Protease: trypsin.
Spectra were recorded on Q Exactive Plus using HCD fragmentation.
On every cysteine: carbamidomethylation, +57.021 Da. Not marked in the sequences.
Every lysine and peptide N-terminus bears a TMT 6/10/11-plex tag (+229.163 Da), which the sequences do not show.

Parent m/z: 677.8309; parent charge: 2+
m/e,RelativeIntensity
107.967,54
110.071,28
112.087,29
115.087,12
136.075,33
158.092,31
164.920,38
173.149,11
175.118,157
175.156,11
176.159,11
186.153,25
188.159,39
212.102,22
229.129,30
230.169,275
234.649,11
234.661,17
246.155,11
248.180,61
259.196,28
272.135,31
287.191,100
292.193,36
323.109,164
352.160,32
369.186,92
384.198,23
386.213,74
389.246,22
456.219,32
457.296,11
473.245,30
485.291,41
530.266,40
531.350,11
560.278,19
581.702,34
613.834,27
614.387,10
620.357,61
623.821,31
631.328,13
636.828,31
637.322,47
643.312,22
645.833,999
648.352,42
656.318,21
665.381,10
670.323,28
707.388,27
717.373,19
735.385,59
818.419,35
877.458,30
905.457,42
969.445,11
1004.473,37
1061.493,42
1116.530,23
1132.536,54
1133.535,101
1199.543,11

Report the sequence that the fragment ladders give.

The precursor's neutral mass is 1353.647 Da, given m/z 677.8309 and charge 2+.

The y series is read from the C-terminus and starts from water plus a proton (19.018):
y1 175.118: +156.100 = R
y3 386.213: +211.095 = a mass that would fit N + P
y4 473.245: +87.032 = S
MH+ exceeds the last y ion by 881.41, corresponding to a gap of unknown composition

Stepping through the b ions from the N-terminus, beginning from a proton (1.007):
b1 287.191: +286.184 = G with the terminal +229.16
b3 485.291: +198.100 = a mass that would fit P + T
b4 648.352: +163.061 = Y
b5 735.385: +87.033 = S
b7 969.445: +234.060 = a mass that would fit M(+15.99) + S
End of the b ladder to MH+ - H2O: 367.20 = a gap of unknown composition

b 735.385 plus y 473.245 differs from the neutral mass plus two protons by 147.03 = M(+15.99)

That gives G{198.100}YSM(+15.99)S{211.095}R; these steps do not settle the rest.

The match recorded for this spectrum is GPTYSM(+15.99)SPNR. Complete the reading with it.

198.100 Da is PT, whose residues add up to 198.100.
211.095 Da is PN, whose residues add up to 211.096.
Peptide mass: 1353.655 Da (calculated).

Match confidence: 99%
Ion assignments: 645.833 precursor-CH4SO 2+, 230.169 intact tag, 175.118 y1, 287.191 b1, 369.186 y3-NH3, 386.213 y3, 620.357 a4, 735.385 b5, 648.352 b4, 905.457 b7-CH4SO, 485.291 b3, 1004.473 y9-CH4SO, 818.419 b6-CH4SO, 136.075 imm Y, 456.219 y4-NH3, 158.092 y1-NH3, 272.135 y2-NH3, 473.245 y4, 112.087 imm R-NH3, 259.196 a1, 707.388 a5, 643.312 y6-CH4SO, 717.373 b5-H2O, 969.445 b7, 457.296 a3